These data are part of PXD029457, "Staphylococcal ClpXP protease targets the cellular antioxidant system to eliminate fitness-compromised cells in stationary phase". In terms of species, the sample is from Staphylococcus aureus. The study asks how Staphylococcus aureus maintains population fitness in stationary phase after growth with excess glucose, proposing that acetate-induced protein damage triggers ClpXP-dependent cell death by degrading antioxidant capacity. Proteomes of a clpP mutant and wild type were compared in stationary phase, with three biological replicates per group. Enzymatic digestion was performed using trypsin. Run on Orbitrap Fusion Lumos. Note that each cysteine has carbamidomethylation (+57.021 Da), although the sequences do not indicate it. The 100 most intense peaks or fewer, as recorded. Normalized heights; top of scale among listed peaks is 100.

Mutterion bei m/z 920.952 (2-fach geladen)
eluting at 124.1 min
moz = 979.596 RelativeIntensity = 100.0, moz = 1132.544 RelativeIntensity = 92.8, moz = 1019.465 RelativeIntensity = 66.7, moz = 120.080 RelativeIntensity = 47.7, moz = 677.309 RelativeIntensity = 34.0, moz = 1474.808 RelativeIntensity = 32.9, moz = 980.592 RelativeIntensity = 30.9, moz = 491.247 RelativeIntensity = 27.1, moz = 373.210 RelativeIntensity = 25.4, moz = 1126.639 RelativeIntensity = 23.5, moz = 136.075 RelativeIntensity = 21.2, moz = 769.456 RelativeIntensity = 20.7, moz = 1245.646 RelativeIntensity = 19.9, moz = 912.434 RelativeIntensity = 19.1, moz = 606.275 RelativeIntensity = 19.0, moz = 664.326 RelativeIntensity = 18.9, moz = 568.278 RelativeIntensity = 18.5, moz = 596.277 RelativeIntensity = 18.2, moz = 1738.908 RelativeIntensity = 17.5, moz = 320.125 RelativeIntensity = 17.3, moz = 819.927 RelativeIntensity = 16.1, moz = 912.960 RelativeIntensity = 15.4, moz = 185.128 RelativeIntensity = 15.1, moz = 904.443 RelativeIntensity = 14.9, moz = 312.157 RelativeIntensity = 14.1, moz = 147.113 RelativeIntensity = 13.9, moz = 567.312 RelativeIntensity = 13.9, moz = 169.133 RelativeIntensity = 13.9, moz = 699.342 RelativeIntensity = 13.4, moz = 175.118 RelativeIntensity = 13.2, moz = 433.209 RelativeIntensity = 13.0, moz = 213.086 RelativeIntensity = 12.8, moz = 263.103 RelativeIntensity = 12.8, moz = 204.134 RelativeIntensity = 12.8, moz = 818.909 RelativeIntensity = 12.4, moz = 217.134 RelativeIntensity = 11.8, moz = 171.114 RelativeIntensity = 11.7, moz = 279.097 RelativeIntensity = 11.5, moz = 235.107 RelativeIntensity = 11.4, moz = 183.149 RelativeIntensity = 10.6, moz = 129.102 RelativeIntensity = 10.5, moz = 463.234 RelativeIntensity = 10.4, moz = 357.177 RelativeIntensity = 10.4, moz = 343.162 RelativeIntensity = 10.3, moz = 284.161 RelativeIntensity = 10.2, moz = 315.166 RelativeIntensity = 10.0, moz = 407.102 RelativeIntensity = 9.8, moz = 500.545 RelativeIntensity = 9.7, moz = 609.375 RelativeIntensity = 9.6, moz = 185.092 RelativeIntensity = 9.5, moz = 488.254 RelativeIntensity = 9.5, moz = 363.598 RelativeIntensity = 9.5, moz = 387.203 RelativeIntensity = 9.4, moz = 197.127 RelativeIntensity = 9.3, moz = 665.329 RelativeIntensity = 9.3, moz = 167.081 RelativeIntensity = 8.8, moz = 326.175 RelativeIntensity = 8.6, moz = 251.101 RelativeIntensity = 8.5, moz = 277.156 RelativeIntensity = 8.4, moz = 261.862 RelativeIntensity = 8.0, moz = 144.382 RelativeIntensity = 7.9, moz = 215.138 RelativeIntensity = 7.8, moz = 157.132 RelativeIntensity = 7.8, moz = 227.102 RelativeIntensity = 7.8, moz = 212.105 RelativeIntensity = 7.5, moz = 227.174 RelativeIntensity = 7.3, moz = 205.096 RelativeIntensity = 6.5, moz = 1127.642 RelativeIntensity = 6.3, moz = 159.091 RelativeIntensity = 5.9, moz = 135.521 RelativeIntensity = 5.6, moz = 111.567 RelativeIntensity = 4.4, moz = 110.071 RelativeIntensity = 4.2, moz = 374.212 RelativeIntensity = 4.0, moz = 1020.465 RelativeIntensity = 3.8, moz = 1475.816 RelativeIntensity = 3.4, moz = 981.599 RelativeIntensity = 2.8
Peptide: LGFDYLIDNLADSAEGK
ID confidence: secure, 99%
PTMs: none | Molecular formula: C82H125N19O29 | Backbone bonds with an ion: 11 of 16 | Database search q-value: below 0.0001 | Measured neutral mass: 1839.889 Da | Order taken from the database: L1-G2, F3-D4, N9-L10, S13-E15
Identified fragments:
- 120.080: immonium F
- 129.102: y1-H2O
- 136.075: immonium Y
- 147.113: y1
- 171.114: b2
- 204.134: y2
- 315.166: y3-H2O
- 320.125: int GFD
- 343.162: int IDN
- 433.209: b4
- 491.247: y5
- 568.278: a5
- 596.277: b5
- 606.275: y6
- 677.309: y7
- 904.443: y9
- 912.434: prec-NH3^2
- 1019.465: y10
- 1020.465: y10+i
- 1132.544: y11
- 1245.646: y12